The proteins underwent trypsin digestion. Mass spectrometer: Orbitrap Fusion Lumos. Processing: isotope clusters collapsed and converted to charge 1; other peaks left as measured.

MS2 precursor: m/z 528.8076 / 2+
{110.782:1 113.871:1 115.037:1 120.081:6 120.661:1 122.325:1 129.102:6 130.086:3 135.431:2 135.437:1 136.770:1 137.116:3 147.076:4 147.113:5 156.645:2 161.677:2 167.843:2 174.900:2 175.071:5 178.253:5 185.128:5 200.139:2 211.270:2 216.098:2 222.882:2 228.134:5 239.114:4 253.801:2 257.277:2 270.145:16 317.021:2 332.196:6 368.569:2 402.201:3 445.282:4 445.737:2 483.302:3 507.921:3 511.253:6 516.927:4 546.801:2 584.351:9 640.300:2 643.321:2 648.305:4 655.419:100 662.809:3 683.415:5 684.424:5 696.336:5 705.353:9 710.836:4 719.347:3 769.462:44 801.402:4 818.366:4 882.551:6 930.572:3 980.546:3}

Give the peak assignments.
185.128: y1 +R[Label:13C(6)15N(4)]; 332.196: y2 +F; 445.282: y3 +L; 655.419: y5 +PI; 769.462: y6 +N; 882.551: y7 +L; 175.071: b2 +SS; 402.201: b4 +LN; 270.145: b3-H2O; 147.076: a2; 200.139: internal LN-CO; 228.134: internal LN; 120.081: imm(F)

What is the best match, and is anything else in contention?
{"SSLNPILFR[Label:13C(6)15N(4)]": 0.99}

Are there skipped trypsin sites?
No site was missed.

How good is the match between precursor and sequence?
+0.3 ppm, based on a calculated m/z of 528.8074.